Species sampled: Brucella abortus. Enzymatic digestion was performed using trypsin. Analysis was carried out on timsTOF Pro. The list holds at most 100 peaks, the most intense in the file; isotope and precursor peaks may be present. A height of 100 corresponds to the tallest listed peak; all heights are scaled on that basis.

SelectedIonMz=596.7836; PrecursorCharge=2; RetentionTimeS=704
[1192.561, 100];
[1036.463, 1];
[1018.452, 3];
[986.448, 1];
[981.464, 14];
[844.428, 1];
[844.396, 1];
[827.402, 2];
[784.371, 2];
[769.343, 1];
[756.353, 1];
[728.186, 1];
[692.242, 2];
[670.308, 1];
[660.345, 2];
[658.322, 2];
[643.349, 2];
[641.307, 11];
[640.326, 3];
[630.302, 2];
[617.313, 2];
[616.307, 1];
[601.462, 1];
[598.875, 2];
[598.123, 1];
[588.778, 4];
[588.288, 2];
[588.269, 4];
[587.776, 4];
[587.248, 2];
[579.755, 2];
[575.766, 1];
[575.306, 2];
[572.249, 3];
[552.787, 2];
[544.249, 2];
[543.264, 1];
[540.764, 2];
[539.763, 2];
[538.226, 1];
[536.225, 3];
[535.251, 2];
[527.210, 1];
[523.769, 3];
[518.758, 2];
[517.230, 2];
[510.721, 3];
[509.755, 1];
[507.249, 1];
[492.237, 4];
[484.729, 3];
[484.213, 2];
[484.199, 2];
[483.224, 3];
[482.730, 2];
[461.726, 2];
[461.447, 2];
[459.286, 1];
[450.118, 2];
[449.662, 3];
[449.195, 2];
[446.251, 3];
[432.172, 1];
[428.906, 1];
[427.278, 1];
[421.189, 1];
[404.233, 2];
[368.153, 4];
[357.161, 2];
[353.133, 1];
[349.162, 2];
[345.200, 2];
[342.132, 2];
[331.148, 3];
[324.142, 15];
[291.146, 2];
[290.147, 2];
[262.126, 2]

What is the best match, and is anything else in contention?
  NPHWPDRDR [confident]

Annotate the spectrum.
290.147	y2
331.148	b3-H2O
349.162	b3
446.251	y3
482.730	y7-NH3++
484.213	PDRD internal
507.249	a4
517.230	b4-H2O
535.251	b4
536.225	HWPD internal
539.763	y8++
543.264	y4-H2O
544.249	y4-NH3
587.776	precursor-H2O++
588.269	precursor-NH3++
640.326	y5-H2O
641.307	y5-NH3
658.322	y5
844.396	y6
981.464	y7
1018.452	b8
1192.561	precursor

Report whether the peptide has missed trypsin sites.
The chain stayed uncut after R7, which makes 1.